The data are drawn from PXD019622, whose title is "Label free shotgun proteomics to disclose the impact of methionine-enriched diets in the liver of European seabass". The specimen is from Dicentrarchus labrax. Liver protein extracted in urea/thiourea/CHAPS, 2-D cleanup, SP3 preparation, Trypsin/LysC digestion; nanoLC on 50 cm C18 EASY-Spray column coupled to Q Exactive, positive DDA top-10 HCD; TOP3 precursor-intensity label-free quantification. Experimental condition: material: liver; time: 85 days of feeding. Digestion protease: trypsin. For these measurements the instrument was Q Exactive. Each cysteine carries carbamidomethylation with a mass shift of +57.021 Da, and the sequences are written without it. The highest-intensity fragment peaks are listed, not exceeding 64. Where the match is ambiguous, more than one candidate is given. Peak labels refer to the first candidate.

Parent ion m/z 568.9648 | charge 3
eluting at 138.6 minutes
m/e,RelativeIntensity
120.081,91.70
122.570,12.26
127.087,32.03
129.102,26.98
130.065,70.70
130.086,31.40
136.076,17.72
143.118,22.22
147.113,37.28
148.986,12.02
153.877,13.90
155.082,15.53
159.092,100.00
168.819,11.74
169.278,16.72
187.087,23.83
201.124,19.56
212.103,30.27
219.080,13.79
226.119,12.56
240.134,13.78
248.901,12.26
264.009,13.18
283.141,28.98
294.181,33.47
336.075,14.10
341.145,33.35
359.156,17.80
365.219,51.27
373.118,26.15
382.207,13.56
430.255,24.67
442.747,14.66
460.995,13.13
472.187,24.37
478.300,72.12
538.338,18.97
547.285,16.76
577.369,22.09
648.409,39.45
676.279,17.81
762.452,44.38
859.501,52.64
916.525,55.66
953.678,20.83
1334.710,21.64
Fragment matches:
120.081  imm. F
127.087  int(GP-CO)
129.102  y1-H2O
130.086  y1-NH3
147.113  y1
155.082  int(GP)
159.092  imm. W
212.103  int(PN)
219.080  a2
283.141  int(PNA)
294.181  y2
359.156  int(DGSV)
365.219  y3
373.118  b4-H2O
382.207  int(LGPN)
430.255  y8^2
472.187  b5-H2O
478.300  y4
577.369  y5
648.409  y6
676.279  b6
762.452  y7
859.501  y8
916.525  y9
Candidates, best first:
#1 MDGSVWLGPNAVLAFK - confident, 99%
Modified residues: none | Formula: C79H121N19O21S | Calculated monoisotopic mass: 1703.8705 Da | Precursor mass error: +1.2 ppm | Intensity explained: 68% | Bond coverage: 10 of 15 | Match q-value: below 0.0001 | From protein: L-2-hydroxyglutarate dehydrogenase, mitochondrial (l2hgdh, A0A8C4IQ18) | Location: 332-347 | Protein's organism: Dicentrarchus labrax